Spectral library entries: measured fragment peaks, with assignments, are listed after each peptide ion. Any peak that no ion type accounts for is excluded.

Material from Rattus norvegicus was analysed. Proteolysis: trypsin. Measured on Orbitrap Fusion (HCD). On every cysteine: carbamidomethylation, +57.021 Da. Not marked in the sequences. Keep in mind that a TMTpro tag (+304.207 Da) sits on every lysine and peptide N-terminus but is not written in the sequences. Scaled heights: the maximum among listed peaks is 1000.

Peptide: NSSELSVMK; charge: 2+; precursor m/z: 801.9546
<peaks>
305.214, 667 tag ion
419.257, 473 b1+
451.319, 1000 y1+
506.288, 132 b2+
582.360, 607 y2+
593.320, 220 b3+
681.429, 122 y3+
694.369, 168 a4+
704.354, 75 b4-H2O+
722.362, 656 b4+
768.460, 421 y4+
792.943, 85 p-H2O++
793.440, 165 p-NH3++
807.454, 115 a5+
835.446, 446 b5+
881.541, 177 y5+
894.484, 86 a6+
904.468, 248 b6-H2O+
922.478, 578 b6+
1003.538, 255 b7-H2O+
1010.583, 75 y6+
1021.547, 222 b7+
1152.587, 163 b8+
1184.660, 80 y8+
</peaks>
Est. probability: 99%

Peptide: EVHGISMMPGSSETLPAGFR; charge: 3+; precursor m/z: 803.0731
<peaks>
120.081, 128 imm(F)
155.082, 60 internal-PG
158.092, 31 y1-NH3+
175.119, 95 y1+
195.088, 26 internal-HG
217.082, 25 internal-SE
226.119, 48 internal-PAG
242.113, 60 internal-PGS
258.145, 44 internal-GIS
305.214, 83 tag ion
335.696, 506 b3++
364.206, 890 b4++
406.262, 42 a1+
420.749, 252 b5++
434.257, 248 b1+
450.248, 23 y4+
455.259, 1000 b6-H2O++
458.188, 33 internal-PGSSE
464.264, 622 b6++
505.330, 53 a2+
520.779, 127 b7-H2O++
529.785, 68 b7++
530.272, 97 y5-NH3+
533.325, 383 b2+
547.298, 219 y5+
559.236, 23 internal-PGSSET
609.808, 32 y12++
642.390, 24 a3+
660.382, 71 y6+
670.384, 121 b3+
727.405, 77 b4+
761.430, 125 y7+
840.491, 38 b5+
890.471, 57 y8+
909.510, 34 b6-H2O+
927.522, 25 b6+
977.505, 34 y9+
1040.550, 24 b7-H2O+
1058.560, 50 b7+
1064.534, 47 y10+
1121.557, 117 y11+
1200.598, 45 y12-H2O+
1218.610, 515 y12+
1349.653, 46 y13+
1480.698, 30 y14+
1481.693, 33 y14+ iso1
1567.721, 33 y15+
</peaks>
Est. probability: 99%

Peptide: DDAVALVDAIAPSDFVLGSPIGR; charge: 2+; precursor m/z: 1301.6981
<peaks>
175.119, 91 y1+
232.140, 51 y2+
280.166, 80 internal-SPI-H2O
286.140, 38 internal-DAV
298.175, 41 internal-SPI
300.119, 47 internal-PSD
305.214, 140 tag ion
371.193, 31 internal-DAIA
392.247, 62 a1+
420.241, 317 b1+
425.250, 138 y4-NH3+
442.276, 189 y4+
447.187, 68 internal-PSDF
529.308, 102 y5+
535.268, 744 b2+
546.256, 72 internal-PSDFV
578.309, 99 a3+
586.330, 170 y6+
606.305, 810 b3+
677.379, 238 a4+
699.415, 116 y7+
705.373, 1000 b4+
748.416, 84 a5+
776.411, 970 b5+
798.481, 55 y8+
861.499, 87 a6+
889.494, 528 b6+
945.551, 830 y9+
960.567, 32 a7+
988.562, 278 b7+
1060.575, 32 y10+
1085.573, 30 b8-H2O+
1103.590, 425 b8+
1174.627, 246 b9+
1227.631, 32 y12-NH3+
1244.662, 528 y12+
1269.697, 31 b10-H2O+
1287.709, 109 b10+
1292.703, 58 p-H2O++
1315.700, 391 y13+
1358.747, 73 b11+
1428.782, 117 y14+
1499.821, 422 y15+
1614.849, 180 y16+
1713.918, 172 y17+
1827.001, 112 y18+
1898.040, 95 y19+
</peaks>
Est. probability: 90%

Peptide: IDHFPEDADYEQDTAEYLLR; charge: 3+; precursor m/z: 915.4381
<peaks>
120.081, 365 imm(F)
136.076, 137 imm(Y)
158.092, 36 y1-NH3+
175.119, 234 y1+
199.108, 166 internal-PE-CO
201.087, 31 internal-AE
225.098, 37 internal-DH-CO
227.103, 195 internal-PE
253.093, 49 internal-DH
257.139, 33 internal-HF-CO
265.119, 30 internal-YE-CO
271.176, 60 y2-NH3+
285.134, 29 internal-HF
288.203, 59 y2+
293.113, 58 internal-YE
302.098, 39 internal-DAD
305.214, 196 tag ion
335.696, 740 b3++
342.130, 383 internal-PED
374.171, 31 internal-FPE
390.303, 100 a1+
401.287, 62 y3+
409.230, 132 b4++
413.167, 97 internal-PEDA
418.298, 213 b1+
522.277, 68 b6++
528.193, 327 internal-PEDAD
533.325, 1000 b2+
564.350, 163 y4+
579.791, 133 b7++
642.389, 232 a3+
670.384, 798 b3+
672.823, 247 b9++
691.257, 42 internal-PEDADY
693.393, 73 y5+
764.430, 110 y6+
789.457, 256 a4+
817.452, 356 b4+
865.476, 259 y7+
980.503, 187 y8+
1091.539, 48 y9-NH3+
1092.537, 53 y9-NH3+ iso1
1108.561, 189 y9+
1219.595, 36 y10-H2O+
1220.595, 40 y10-H2O+ iso1
1237.605, 144 y10+
1400.665, 122 y11+
1515.695, 46 y12+
1516.698, 71 y12+ iso1
1586.733, 81 y13+
1701.756, 42 y14+
1927.850, 46 y16+
</peaks>
Est. probability: 99%

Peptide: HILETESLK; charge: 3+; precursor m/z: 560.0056
<peaks>
199.071, 25 internal-ES-H2O
203.102, 57 internal-ET-CO
213.087, 25 internal-ET-H2O
217.082, 26 internal-ES
221.640, 192 b1++
227.175, 24 internal-IL
231.097, 31 internal-ET
243.134, 56 internal-LE
278.182, 254 b2++
305.214, 154 tag ion
334.724, 91 b3++
399.245, 150 b4++
414.278, 186 a1+
440.764, 87 b5-H2O++
442.273, 1000 b1+
449.769, 24 b5++
450.270, 26 b5++ iso1
451.320, 554 y1+
527.362, 48 a2+
548.800, 38 b7-H2O++
555.357, 352 b2+
564.404, 125 y2+
651.436, 173 y3+
668.441, 70 b3+
762.464, 50 y4-H2O+
780.478, 48 y4+
797.483, 58 b4+
881.523, 40 y5+
992.558, 33 y6-H2O+
</peaks>
Est. probability: 99%

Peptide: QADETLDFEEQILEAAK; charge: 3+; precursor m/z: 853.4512
<peaks>
120.081, 346 imm(F)
305.214, 335 tag ion
330.166, 66 internal-TLD
406.159, 50 internal-FEE
433.272, 79 b1+
451.320, 1000 y1+
504.310, 52 b2+
522.357, 332 y2+
593.394, 114 y3+
722.435, 82 y4+
748.379, 138 b4+
835.520, 129 y5+
849.427, 127 b5+
948.599, 54 y6+
962.510, 146 b6+
1077.536, 179 b7+
1224.609, 54 b8+
1353.650, 48 b9+
1482.691, 56 b10+
</peaks>
Est. probability: 99%